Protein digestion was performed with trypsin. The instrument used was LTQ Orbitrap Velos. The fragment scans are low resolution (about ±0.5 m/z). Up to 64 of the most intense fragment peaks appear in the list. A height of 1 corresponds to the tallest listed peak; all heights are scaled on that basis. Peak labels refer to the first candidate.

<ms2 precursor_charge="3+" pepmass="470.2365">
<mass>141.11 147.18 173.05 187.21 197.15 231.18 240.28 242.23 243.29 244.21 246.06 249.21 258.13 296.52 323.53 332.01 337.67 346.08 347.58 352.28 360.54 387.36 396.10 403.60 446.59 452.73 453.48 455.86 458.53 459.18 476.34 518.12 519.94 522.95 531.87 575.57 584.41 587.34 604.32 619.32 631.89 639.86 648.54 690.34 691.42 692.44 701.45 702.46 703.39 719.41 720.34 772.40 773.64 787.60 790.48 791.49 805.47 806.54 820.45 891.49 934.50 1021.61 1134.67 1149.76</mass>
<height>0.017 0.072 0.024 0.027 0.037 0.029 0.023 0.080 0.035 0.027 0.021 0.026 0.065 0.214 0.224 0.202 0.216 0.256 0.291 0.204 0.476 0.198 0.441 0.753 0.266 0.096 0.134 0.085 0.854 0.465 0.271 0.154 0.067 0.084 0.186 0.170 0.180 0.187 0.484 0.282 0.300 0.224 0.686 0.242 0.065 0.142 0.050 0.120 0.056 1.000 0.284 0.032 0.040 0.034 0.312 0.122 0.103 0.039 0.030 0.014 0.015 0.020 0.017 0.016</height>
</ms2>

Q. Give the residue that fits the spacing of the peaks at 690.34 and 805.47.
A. The spacing comes out at 115.13. That corresponds to aspartate (D), residue mass 115.03.

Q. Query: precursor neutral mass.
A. Multiplying (m/z − 1.00728) by 3 gives a neutral mass of 1407.688 Da.

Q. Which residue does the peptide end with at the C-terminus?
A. Residue: lysine (K).

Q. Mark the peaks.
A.
* 147.18 = y1+
* 476.34 = y4+
* 604.32 = y5+
* 719.41 = y6+
* 360.54 = y6++
* 790.48 = y7+
* 396.10 = y7++
* 891.49 = y8+
* 446.59 = y8++
* 519.94 = y9++
* 584.41 = y10++
* 648.54 = y11++
* 242.23 = b2+
* 619.32 = b5+
* 690.34 = b6+
* 346.08 = b6++
* 805.47 = b7+
* 403.60 = b7++
* 531.87 = b9++
* 631.89 = b11++
* 258.13 = y2-H2O+
* 587.34 = y5-NH3+
* 701.45 = y6-H2O+
* 702.46 = y6-NH3+
* 772.40 = y7-H2O+
* 1021.61 = y9-NH3+
* 575.57 = y10-H2O++
* 787.60 = b7-H2O+
* 458.53 = b8-H2O++
* 522.95 = b9-H2O++
* 691.42 = b6+ M+1
* 703.39 = y6-NH3+ M+1
* 720.34 = y6+ M+1
* 791.49 = y7+ M+1
* 806.54 = b7+ M+1

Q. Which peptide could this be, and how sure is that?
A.
  IKEFTADQEAEK (confidence 0.99)

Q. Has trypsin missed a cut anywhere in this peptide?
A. 1 left uncut: after K2.

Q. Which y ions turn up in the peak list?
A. y1, y4, y5, y6, y7, y8, y9, y10 and y11.

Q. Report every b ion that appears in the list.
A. b2, b5, b6, b7, b9 and b11.